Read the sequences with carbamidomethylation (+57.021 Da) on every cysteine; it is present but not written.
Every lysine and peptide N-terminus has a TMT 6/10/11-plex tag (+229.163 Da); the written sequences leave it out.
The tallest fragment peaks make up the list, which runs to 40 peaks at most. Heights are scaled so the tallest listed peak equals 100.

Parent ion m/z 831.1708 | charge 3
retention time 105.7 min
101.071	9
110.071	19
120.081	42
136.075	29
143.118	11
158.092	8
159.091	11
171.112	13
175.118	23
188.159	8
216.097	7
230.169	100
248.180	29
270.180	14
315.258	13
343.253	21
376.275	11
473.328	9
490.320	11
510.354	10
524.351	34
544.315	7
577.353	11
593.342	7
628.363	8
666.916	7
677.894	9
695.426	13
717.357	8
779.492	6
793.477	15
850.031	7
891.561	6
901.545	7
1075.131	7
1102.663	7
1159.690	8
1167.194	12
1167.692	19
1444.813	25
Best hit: LFSLKPTSGPVLTVTLFGR, 99%
Modified residues: only the fixed ones | Elemental formula: C112[13C]8H197N25[15N]2O29 | Monoisotopic mass: 2490.4980 Da | Intensity explained: 56% | Cleavages seen: 10 of 18 | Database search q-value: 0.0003 | Protein's organism: Bos taurus | Precursor neutral mass: 2490.491 Da
Peak annotations:
ion	m/z
immonium F	120.081
y1-17	158.092
y1	175.118
whole tag	230.169
a1	315.258
b1	343.253
b2	490.320
b5^2	524.351
b3	577.353
y5	593.342
b8^2	666.916
b9^2	695.426
b12^2	850.031
y15^2	901.545
y18^2	1075.131
y10	1102.663
y11	1159.690
y14	1444.813

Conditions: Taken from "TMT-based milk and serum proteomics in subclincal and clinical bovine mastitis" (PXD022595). Taxon: Bos taurus. BCA protein assay; 35 µg protein reduced (DTT), alkylated (IAA), acetone-precipitated, trypsin-digested; TMT sixplex labelling with pooled internal standard; DDA LC-MS/MS on Q Exactive. Sample conditions: material: serum. The protease here was trypsin. Instrument used: Q Exactive.